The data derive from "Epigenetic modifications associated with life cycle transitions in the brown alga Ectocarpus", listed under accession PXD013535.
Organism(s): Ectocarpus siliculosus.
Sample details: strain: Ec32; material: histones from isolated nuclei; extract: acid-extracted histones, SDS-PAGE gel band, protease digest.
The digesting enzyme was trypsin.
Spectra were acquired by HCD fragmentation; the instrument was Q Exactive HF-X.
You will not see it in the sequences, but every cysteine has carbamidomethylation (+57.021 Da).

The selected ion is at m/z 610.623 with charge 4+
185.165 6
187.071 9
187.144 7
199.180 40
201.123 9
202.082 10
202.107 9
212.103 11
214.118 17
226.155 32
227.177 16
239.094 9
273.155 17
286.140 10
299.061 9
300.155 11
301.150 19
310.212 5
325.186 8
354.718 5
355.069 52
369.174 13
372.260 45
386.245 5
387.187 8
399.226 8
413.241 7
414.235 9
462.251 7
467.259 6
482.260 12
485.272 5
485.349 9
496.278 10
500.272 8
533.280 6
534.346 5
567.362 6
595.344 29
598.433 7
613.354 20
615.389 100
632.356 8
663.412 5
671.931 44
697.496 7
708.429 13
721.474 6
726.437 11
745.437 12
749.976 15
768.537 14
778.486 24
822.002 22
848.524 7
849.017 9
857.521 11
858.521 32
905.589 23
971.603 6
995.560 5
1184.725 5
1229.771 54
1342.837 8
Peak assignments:
m/z 615.389: y11++
m/z 1229.771: y11
m/z 372.260: y3
m/z 671.931: y12++
m/z 199.180: a2
m/z 226.155: internal PK
m/z 595.344: b6-H2O
m/z 778.486: y15++
m/z 905.589: y8
m/z 822.002: y16++
m/z 613.354: b6
m/z 301.150: internal SGGV
m/z 214.118: internal GGV
m/z 227.177: b2
m/z 749.976: y14++
m/z 768.537: y7
m/z 708.429: b7-H2O
m/z 300.155: internal LGE
m/z 212.103: internal PN
m/z 726.437: b7
m/z 857.521: y17++
m/z 202.082: internal SGG
m/z 286.140: internal GEV
m/z 485.349: y4
m/z 187.071: internal GE
m/z 201.123: internal VT
m/z 387.187: internal GEVT
m/z 325.186: internal LPN
m/z 399.226: internal LGEV
m/z 413.241: b4
m/z 598.433: y5
m/z 697.496: y6
m/z 533.280: internal PNIHA
m/z 310.212: internal VLP
m/z 663.412: y12-NH3++
What it could be:
1. LLGEVTIASGGVLPNIHAVLLPKK (0.99)
PTMs: none
Monoisotopic mass: 2438.4625 Da
Share of listed intensity explained: 69%
Bond coverage: 15 of 23